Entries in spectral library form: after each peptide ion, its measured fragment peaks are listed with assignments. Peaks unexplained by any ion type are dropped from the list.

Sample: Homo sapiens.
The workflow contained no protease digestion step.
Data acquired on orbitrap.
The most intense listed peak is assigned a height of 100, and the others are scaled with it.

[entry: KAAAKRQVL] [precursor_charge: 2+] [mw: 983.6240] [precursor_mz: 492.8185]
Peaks
72.082 <3> [imm. V]
84.081 <41> [imm. K-NH3]
86.097 <3> [imm. L/I]
101.108 <4> [a1]
182.128 <2> [b2-H2O]
183.113 <2> [b2-NH3]
200.139 <3> [b2]
515.326 <3> [y4]
626.409 <1> [b6]
643.421 <6> [y5]
714.464 <11> [y6]
785.498 <40> [y7]
825.536 <9> [a8]
853.535 <12> [b8]
856.531 <47> [y8]
984.629 <100> [p]
Match confidence: 99%

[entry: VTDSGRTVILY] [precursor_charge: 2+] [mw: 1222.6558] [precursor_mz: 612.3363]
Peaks
86.096 <83> [imm. L/I]
136.076 <29> [imm. Y]
173.128 <21> [a2]
182.081 <38> [y1]
201.124 <12> [b2]
295.165 <26> [y2]
304.115 <2> [int. TDS]
359.176 <2> [b7 2+]
408.711 <4> [b8 2+]
616.298 <3> [b6]
717.354 <13> [b7]
788.423 <4> [a8]
816.419 <49> [b8]
821.479 <3> [y7]
901.509 <36> [a9]
908.518 <10> [y8]
929.505 <100> [b9]
1014.590 <15> [a10]
1023.545 <52> [y9]
1042.590 <24> [b10]
1124.588 <12> [y10]
Match confidence: 99%

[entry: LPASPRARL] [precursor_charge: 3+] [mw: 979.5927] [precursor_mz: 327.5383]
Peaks
86.097 <36> [imm. L/I]
141.102 <3> [int. PA-CO]
169.097 <3> [int. PA]
183.148 <1> [a2]
298.187 <3> [y5-NH3 2+]
306.701 <1> [y5 2+]
595.369 <3> [y5-NH3]
682.397 <5> [y6-NH3]
699.422 <5> [y6]
752.449 <3> [y7-H2O]
753.441 <3> [y7-NH3]
770.459 <35> [y7]
850.487 <6> [y8-NH3]
867.515 <100> [y8]
Match confidence: 99%